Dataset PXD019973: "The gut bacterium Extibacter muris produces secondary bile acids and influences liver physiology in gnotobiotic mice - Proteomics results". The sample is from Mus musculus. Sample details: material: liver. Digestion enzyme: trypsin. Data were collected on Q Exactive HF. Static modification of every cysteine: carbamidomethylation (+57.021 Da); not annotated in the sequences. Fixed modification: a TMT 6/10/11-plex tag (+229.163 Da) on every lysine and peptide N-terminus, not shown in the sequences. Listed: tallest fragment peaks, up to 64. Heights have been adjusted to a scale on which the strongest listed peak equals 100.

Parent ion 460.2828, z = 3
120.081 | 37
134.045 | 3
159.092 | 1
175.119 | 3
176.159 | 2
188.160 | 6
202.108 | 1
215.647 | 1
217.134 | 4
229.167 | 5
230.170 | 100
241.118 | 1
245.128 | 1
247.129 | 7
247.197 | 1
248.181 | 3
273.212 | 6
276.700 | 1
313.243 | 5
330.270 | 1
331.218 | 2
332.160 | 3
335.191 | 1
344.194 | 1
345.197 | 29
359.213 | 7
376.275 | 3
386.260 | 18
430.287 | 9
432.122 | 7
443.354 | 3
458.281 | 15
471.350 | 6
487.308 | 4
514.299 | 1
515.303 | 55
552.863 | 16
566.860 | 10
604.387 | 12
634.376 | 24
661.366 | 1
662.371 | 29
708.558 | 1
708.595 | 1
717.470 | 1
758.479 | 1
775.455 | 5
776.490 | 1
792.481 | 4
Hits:
- DIGFIKLD - 0.99
Modified residues: only the fixed ones; Molecular formula: C59[13C]8H109N11[15N]2O17; Bond coverage: 7 of 7; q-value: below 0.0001; From protein: Small ribosomal subunit protein uS14 (Rps29, P62274); Protein positions: 49-56; Taxon: Mus musculus; Neutral mass: 1377.827 Da; Order taken from the database: none
Matched peaks: 120.08 [Imm-F]; 134.05 [y1]; 230.17 [cleaved tag]; 247.13 [y2]; 345.20 [b1]; 430.29 [a2]; 443.35 [IK-CO internal]; 458.28 [b2]; 471.35 [IK internal]; 487.31 [a3]; 515.30 [b3]; 566.86 [b6++]; 604.39 [y3]; 634.38 [a4]; 662.37 [b4]; 717.47 [y4]; 775.46 [b5]